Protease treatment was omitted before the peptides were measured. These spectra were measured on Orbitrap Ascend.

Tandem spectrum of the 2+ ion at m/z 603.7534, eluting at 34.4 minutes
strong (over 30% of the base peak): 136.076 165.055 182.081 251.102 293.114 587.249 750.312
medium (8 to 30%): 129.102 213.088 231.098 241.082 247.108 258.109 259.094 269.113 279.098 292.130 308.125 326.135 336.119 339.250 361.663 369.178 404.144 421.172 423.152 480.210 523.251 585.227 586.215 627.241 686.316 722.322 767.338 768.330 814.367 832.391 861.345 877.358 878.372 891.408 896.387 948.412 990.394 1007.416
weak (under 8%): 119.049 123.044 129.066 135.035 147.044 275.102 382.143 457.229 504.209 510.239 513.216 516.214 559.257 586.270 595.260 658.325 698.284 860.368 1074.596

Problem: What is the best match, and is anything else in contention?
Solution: EEKM[Oxidation]AYQEY
Chance of being right: 0.98

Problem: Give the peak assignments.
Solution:
ion	m/z
imm(Y)	136.08
y1	182.08
a2	231.10
b2-H2O	241.08
int QE	258.11
b2	259.09
int YQ	292.13
y2-H2O	293.11
b3-H2O	369.18
int M[Oxidation]AY	382.14
y3-H2O	421.17
b8-H2O++	504.21
int KM[Oxidation]AY	510.24
b8++	513.22
b4-H2O	516.21
y4-NH3	585.23
b5-H2O	587.25
b6-H2O	750.31
b6	768.33
b7-CH4SO	832.39
b7-H2O	878.37
b7	896.39
y7	948.41
b8-H2O	1007.42

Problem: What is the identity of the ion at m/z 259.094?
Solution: For m/z 259.094, the assignment is b2: the first 2 residues (EE), charge 1+.

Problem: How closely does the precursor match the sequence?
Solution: The computed m/z is 603.7528; the error is therefore +1.0 ppm.

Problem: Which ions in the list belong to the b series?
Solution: b2, b6, b7 and b8.